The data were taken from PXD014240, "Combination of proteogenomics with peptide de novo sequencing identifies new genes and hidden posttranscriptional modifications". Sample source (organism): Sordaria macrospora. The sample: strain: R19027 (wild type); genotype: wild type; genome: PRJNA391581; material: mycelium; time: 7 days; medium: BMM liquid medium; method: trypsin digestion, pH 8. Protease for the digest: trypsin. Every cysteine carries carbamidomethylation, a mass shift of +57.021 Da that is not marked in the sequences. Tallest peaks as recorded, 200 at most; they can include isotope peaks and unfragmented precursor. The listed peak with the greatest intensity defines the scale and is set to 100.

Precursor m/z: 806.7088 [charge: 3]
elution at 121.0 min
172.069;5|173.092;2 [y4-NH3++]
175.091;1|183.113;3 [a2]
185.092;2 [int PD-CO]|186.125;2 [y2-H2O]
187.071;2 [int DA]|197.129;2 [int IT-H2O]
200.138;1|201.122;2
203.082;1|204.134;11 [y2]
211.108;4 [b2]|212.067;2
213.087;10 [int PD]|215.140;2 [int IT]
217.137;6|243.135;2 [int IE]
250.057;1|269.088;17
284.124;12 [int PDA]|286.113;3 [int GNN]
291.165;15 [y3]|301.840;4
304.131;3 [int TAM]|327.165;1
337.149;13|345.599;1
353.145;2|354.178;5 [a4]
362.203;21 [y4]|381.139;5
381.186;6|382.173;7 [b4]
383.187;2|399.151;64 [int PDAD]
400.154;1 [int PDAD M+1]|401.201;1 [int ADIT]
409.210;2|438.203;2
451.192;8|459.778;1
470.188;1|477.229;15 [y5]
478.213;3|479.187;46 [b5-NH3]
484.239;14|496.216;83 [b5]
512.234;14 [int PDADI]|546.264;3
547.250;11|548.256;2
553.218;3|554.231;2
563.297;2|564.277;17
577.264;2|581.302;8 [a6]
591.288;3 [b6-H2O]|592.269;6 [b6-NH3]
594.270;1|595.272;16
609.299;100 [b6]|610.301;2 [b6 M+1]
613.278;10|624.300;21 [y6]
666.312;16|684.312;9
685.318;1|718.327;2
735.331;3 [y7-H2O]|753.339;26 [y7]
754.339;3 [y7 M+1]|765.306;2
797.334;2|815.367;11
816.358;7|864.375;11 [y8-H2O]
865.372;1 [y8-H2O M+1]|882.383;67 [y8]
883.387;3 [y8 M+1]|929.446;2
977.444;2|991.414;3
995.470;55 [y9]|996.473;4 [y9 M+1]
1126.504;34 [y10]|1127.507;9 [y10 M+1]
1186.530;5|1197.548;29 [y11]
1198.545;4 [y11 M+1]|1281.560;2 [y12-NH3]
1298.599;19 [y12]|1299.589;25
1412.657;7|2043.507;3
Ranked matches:
1. (-17.03)-QVGNNIPDADITAMIEEFDASGK - 0.99
Chemical formula: C103H160N26O39S
Precursor mass error: -0.5 ppm
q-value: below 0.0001
Source protein: Calmodulin (SMACR_00692, A0A8S8ZWS0)
Residues: 140-162
Species: Sordaria macrospora
Observed mass: 2417.105 Da
Order taken from the database: Q1-V2, G3-N4, P7-I11, G22-K23